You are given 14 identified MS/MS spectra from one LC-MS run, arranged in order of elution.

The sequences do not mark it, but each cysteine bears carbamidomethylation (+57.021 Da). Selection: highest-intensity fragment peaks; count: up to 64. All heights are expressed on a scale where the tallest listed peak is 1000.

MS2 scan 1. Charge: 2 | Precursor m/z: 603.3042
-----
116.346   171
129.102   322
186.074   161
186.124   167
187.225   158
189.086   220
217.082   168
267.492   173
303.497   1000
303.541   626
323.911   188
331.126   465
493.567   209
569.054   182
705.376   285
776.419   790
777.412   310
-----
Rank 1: DTNVAEATKEK
How sure: very likely, 90%
PTMs: none | Order not shown by the fragments: D1-T2, E6-K11
Labelled peaks:
ion	m/z
y7	776.419
b3	331.126
y1-H2O	129.102
y6	705.376
a2	189.086
b2	217.082

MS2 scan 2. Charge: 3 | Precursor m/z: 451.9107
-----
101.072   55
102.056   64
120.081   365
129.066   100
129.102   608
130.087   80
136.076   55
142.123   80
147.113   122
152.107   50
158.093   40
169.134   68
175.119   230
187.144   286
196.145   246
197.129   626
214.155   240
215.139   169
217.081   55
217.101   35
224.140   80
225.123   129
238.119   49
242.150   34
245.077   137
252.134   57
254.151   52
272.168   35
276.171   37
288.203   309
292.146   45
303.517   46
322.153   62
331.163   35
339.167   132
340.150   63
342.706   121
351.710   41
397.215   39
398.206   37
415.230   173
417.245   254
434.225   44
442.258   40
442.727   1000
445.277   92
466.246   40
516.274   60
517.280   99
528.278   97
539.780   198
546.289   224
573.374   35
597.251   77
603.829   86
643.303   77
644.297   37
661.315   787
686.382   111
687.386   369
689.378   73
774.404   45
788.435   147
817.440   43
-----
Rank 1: FKFNDEKGQLK
How sure: very likely, 90%
PTMs: none | Order not shown by the fragments: G8-L10
Labelled peaks:
ion	m/z
y1-H2O	129.102
imm. F	120.081
y9²⁺	539.780
y1	147.113
y6-H2O²⁺	342.706
y4	445.277
y10²⁺	603.829
y1-NH3	130.087
imm. E	102.056
imm. Q	101.072
y7	817.440
y6²⁺	351.710
y8²⁺	466.246
b2	276.171
y5	573.374

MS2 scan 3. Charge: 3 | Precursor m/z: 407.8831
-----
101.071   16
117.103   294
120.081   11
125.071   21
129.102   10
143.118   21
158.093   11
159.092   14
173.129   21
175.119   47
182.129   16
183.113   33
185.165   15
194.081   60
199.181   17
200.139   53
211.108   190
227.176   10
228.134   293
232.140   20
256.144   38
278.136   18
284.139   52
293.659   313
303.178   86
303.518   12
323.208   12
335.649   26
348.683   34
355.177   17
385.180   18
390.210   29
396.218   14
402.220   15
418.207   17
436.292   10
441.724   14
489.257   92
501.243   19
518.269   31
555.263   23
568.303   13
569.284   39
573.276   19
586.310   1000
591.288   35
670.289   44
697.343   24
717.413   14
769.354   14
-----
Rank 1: AREFSLQNTR
How sure: very likely, 90%
PTMs: none | Order not shown by the fragments: A1-S5, N8-T9
Labelled peaks:
ion	m/z
y1	175.119
b5	591.288
y4	518.269
y3	390.210
y4-NH3	501.243
b5-H2O	573.276
imm. Q	101.071
imm. F	120.081
y1-NH3	158.093
Further peaks fit a co-eluting peptide: QVILVDHNER (3+, m/z 408.22): b2 228.134, y3 418.207, y4 555.263, y5 670.289, y6 769.354

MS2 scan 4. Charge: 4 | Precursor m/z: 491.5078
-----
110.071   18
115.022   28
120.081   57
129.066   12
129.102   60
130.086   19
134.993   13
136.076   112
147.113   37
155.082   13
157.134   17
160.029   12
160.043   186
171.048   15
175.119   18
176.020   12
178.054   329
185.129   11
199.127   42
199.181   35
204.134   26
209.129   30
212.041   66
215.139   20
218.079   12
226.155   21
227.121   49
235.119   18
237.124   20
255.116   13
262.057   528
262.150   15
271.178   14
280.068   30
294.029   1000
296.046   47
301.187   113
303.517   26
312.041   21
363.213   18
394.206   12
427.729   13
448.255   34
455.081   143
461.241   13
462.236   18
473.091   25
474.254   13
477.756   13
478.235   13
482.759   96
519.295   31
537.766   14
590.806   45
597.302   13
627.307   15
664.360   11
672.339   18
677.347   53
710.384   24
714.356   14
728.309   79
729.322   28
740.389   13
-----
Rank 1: KPHPDKPAPPDYTAFPGK
How sure: near certain, 99%
PTMs: none | Order not shown by the fragments: K1-P2, P4-D11
Labelled peaks:
ion	m/z
y3	301.187
imm. Y	136.076
y1-H2O	129.102
imm. F	120.081
b11²⁺	590.806
y1	147.113
y4	448.255
y5	519.295
b2-NH3	209.129
y2	204.134
b2	226.155
y1-NH3	130.086
b3	363.213
b12²⁺	672.339
imm. H	110.071
b13-NH3²⁺	714.356
y10-H2O²⁺	537.766
b8-NH3²⁺	427.729
b11³⁺	394.206

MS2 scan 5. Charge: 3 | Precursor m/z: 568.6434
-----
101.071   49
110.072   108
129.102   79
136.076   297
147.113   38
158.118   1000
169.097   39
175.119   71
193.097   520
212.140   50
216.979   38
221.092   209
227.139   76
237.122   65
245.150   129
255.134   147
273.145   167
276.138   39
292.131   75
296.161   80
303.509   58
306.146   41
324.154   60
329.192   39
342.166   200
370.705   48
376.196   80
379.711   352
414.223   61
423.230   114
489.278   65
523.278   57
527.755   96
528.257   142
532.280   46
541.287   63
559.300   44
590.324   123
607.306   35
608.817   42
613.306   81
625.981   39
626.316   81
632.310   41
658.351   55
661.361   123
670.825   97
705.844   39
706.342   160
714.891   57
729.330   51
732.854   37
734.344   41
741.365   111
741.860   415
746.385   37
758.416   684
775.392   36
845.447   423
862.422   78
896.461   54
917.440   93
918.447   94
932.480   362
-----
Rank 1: M(ox)KLVIAVAQDKDSNR
How sure: very likely, 90%
PTMs: oxidation on M1 | Order not shown by the fragments: M1-K2, I5-Q9, D10-D12, S13-N14
Labelled peaks:
ion	m/z
y3	376.196
y1	175.119
y13²⁺	714.891
y12²⁺	658.351
b2-CH4SO	212.140
imm. Q	101.071
y11²⁺	608.817
y6	734.344
b2	276.138

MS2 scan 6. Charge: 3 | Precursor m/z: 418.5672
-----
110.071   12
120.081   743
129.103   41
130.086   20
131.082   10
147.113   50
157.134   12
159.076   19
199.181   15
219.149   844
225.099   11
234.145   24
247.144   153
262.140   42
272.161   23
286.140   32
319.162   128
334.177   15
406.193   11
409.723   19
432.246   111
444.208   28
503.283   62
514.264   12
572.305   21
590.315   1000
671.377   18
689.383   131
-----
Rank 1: LLSHLANVGDSK
How sure: very likely, 90%
PTMs: none | Order not shown by the fragments: S3-V8, G9-D10
Labelled peaks:
ion	m/z
y1	147.113
y1-H2O	129.103
y2	234.145
y1-NH3	130.086
a2	199.181
y10²⁺	514.264
imm. H	110.071
y4	406.193

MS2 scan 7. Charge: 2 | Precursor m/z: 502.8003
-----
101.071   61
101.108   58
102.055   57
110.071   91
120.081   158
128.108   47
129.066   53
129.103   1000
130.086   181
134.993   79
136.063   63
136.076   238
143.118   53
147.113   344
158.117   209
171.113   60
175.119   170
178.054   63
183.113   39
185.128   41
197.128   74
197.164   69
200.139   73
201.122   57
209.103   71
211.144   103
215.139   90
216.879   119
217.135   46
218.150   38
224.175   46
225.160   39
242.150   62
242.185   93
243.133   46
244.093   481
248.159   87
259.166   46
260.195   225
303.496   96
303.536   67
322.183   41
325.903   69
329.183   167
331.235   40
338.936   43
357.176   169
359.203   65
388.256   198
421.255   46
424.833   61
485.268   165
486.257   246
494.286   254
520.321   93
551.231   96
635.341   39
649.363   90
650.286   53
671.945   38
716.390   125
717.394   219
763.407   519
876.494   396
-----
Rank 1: KLNEVVFR
How sure: near certain, 99%
PTMs: none | Order not shown by the fragments: none
Labelled peaks:
ion	m/z
y6	763.407
y7	876.494
p-NH3²⁺	494.286
y1	175.119
internal-LNE	357.176
b4	485.268
imm. F	120.081
y4	520.321
b2	242.185
y5	649.363
a1	101.108
imm. E	102.055
y3	421.255
b2-H2O	224.175
y2	322.183
b2-NH3	225.160

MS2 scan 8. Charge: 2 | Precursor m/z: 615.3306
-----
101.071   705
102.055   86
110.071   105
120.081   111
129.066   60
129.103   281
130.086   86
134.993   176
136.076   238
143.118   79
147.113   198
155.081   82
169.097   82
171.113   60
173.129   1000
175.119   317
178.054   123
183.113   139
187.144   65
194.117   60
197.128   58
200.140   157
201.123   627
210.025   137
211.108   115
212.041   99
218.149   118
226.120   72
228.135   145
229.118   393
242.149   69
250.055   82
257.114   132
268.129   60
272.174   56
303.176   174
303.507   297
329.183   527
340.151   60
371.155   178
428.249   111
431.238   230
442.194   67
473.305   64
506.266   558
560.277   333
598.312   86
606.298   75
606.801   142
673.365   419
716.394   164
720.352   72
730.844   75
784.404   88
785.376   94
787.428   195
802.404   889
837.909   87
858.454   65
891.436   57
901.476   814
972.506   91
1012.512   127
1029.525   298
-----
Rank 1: SLQVELEQQR
How sure: near certain, 99%
PTMs: none | Order not shown by the fragments: S1-L2
Labelled peaks:
ion	m/z
a2	173.129
y6	802.404
y7	901.476
imm. Q	101.071
b2	201.123
y8-H2O²⁺	506.266
b3	329.183
y5	673.365
internal-VE	229.118
y4	560.277
y1	175.119
y8	1029.525
y3	431.238
y2	303.176
internal-QV-CO	200.140
internal-QV	228.135
b2-H2O	183.113
y8-NH3	1012.512
internal-VE-H2O	211.108
b4	428.249
y6-NH3	785.376
y6-H2O	784.404
imm. E	102.055
internal-LQ	242.149

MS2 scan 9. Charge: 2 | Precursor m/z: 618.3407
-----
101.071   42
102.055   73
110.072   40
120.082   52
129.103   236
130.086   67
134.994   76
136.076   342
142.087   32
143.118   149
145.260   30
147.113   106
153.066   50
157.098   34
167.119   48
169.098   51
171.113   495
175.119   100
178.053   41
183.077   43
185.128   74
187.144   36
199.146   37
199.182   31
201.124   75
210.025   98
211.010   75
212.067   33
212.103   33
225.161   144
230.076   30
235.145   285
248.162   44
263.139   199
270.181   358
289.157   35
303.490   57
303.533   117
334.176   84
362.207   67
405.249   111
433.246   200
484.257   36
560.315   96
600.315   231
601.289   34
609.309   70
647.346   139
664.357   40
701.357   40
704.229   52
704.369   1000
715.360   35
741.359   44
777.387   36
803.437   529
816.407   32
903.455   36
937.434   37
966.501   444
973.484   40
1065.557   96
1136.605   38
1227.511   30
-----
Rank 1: VAVYVGSGTGGLR
How sure: near certain, 99%
PTMs: none | Order not shown by the fragments: G8-L12
Labelled peaks:
ion	m/z
y8	704.369
y9	803.437
b2	171.113
y10	966.501
b3	270.181
imm. Y	136.076
internal-VY-CO	235.145
internal-VG-CO	129.103
b4	433.246
internal-VY	263.139
a2	143.118
y7	647.346
a4	405.249
y1	175.119
y6	560.315
internal-AVY	334.176
internal-VYV	362.207
y12	1136.605
internal-VG	157.098

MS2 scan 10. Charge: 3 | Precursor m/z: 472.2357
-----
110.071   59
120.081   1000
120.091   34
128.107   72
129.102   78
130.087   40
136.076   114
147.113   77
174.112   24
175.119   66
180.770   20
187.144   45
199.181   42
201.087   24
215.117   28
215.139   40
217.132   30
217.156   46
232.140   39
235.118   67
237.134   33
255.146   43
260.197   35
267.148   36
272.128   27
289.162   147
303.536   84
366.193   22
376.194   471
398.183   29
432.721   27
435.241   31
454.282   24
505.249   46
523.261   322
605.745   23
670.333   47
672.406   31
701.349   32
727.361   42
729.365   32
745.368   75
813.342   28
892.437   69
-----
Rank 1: YPHVTFFFSGGR
How sure: near certain, 99%
PTMs: none | Order not shown by the fragments: Y1-H3, V4-F6
Labelled peaks:
ion	m/z
imm. F	120.081
y4	376.194
y5	523.261
y3	289.162
imm. Y	136.076
b6	745.368
b7	892.437
internal-PH	235.118
y1	175.119
imm. H	110.071
y6	670.333
y5-H2O	505.249
b6-H2O	727.361
y2	232.140
internal-HV	237.134
b3	398.183
y2-NH3	215.117

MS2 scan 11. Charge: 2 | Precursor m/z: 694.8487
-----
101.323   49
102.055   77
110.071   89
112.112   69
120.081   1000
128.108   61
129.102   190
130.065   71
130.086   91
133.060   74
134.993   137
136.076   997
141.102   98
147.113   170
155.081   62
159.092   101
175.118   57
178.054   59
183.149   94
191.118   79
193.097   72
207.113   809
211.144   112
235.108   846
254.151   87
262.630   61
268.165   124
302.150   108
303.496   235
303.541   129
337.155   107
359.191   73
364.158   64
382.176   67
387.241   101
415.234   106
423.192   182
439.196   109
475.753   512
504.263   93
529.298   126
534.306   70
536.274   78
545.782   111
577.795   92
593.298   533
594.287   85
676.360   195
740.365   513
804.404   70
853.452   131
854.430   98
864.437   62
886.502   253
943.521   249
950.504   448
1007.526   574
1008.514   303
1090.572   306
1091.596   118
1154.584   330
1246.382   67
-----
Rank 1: YAFGPLFGIM(ox)EK
How sure: near certain, 99%
PTMs: oxidation on M10 | Order not shown by the fragments: Y1-A2, M10-E11
Labelled peaks:
ion	m/z
imm. F	120.081
imm. Y	136.076
b2	235.108
a2	207.113
y9	1007.526
y5	593.298
y6	740.365
y8²⁺	475.753
y8	950.504
y10	1154.584
y8-CH4SO	886.502
y9-CH4SO	943.521
y1-H2O	129.102
y3	423.192
y1	147.113
y7	853.452
y5-CH4SO	529.298
internal-GPL	268.165
internal-PL	211.144
b4	439.196
internal-FGP	302.150
internal-FGPL	415.234
internal-PL-CO	183.149
y9²⁺	504.263
y10²⁺	577.795
y1-NH3	130.086
y4	536.274
imm. E	102.055
y3-CH4SO	359.191
b3	382.176
internal-GP	155.081

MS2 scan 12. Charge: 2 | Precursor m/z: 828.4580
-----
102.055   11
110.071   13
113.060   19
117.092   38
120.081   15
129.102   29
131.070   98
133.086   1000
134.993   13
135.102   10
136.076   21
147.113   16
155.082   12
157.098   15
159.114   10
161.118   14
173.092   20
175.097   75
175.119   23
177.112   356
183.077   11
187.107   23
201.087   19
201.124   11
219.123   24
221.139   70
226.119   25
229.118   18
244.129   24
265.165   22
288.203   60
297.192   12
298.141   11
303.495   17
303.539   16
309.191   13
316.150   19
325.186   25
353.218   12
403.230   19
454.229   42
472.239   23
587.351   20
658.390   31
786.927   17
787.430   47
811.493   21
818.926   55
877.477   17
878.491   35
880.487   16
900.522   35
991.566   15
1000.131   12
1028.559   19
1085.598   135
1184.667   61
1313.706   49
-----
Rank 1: GVSVEVGQLEAAIDLR
How sure: very likely, 90%
PTMs: none | Order not shown by the fragments: G1-V2, G7-Q8, A12-I13
Labelled peaks:
ion	m/z
y10	1085.598
y11	1184.667
y2	288.203
y12	1313.706
y7	787.430
b5-H2O	454.229
y8	900.522
y6	658.390
a2	129.102
b4-H2O	325.186
b3-H2O	226.119
b3	244.129
b5	472.239
y1	175.119
y5	587.351
internal-SVE	316.150
y3	403.230
b2	157.098
internal-SVE-H2O	298.141
imm. E	102.055

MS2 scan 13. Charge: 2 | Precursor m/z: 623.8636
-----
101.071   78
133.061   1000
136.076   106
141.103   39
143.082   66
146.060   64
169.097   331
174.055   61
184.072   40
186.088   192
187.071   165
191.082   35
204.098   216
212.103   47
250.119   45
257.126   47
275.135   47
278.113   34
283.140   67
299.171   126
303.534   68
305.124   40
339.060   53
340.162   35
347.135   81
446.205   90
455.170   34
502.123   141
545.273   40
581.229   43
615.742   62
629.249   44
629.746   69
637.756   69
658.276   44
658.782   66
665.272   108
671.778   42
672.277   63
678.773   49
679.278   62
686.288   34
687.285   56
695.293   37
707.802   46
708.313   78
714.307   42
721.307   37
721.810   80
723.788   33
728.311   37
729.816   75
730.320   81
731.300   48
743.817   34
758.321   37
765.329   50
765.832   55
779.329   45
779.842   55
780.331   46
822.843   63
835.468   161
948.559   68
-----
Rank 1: ANLLGALATQFK
How sure: very likely, 90%
PTMs: none | Order not shown by the fragments: A1-N2, G5-K12
Labelled peaks:
ion	m/z
b2	186.088
y8	835.468
b3	299.171
imm. Q	101.071
y9	948.559

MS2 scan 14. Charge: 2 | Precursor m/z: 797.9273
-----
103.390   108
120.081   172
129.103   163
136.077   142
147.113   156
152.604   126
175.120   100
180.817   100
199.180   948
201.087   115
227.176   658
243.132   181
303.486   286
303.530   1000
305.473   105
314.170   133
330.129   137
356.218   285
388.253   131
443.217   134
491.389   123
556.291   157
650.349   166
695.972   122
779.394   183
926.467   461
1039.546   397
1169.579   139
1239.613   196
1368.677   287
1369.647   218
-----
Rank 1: LLEAELFEDFLQK
How sure: near certain, 99%
PTMs: none | Order not shown by the fragments: A4-E5, D9-F10, L11-Q12
Labelled peaks:
ion	m/z
a2	199.180
b2	227.176
y7	926.467
y8	1039.546
y11	1368.677
b3	356.218
y10	1239.613
y6	779.394
internal-LE	243.132
imm. F	120.081
y5	650.349
y1-H2O	129.103
b5	556.291
y1	147.113
internal-EAE	330.129
internal-LEAE	443.217
internal-LEA	314.170
y3	388.253
internal-EA	201.087

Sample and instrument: Sample source (organism): Cohnella sp. Experimental condition: strain: 56 VKM B-36720; genome: JAZDQE000000000; material: culture supernatant (secretome); extract: in-gel tryptic digest. The sample was digested using trypsin. Spectra were recorded on Q Exactive HF using HCD fragmentation.